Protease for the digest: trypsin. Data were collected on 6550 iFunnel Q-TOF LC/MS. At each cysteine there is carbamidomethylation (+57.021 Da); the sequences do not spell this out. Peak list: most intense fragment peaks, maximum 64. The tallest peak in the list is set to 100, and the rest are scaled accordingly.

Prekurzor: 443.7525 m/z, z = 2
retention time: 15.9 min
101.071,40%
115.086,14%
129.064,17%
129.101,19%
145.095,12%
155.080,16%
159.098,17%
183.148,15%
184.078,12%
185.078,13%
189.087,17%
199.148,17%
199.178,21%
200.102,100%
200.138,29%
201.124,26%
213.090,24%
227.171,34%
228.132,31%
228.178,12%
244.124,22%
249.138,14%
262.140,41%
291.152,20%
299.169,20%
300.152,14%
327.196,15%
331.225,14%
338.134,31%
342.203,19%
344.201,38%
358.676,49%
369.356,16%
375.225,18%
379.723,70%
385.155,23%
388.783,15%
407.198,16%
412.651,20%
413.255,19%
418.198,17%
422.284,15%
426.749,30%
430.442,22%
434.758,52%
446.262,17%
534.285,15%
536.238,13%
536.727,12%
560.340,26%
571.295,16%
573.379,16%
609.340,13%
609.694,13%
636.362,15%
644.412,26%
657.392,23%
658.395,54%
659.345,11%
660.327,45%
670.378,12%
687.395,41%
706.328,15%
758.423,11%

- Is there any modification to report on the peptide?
  No, none to report.

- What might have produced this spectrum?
  GAAQLALDK
Match confidence: high

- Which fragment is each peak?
  262.14 y2, 375.23 y3, 446.26 y4, 687.40 y6, 344.20 y6++, 758.42 y7, 379.72 y7++, 129.06 b2, 200.10 b3, 129.10 y1-H2O, 244.12 y2-H2O, 670.38 y6-NH3, 101.07 a2, 300.15 ALD internal

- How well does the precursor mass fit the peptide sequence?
  The error is -1.7 ppm relative to the theoretical m/z of 443.7533.

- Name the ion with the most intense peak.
  m/z 200.102 is identified as b3, representing the first 3 residues (GAA), charge 1+.

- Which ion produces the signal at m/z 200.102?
  m/z 200.102: b3, the first 3 residues (GAA), charge 1+.

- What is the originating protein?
  Very long-chain specific acyl-CoA dehydrogenase, mitochondrial (ACADVL, P49748), residues 43 to 51.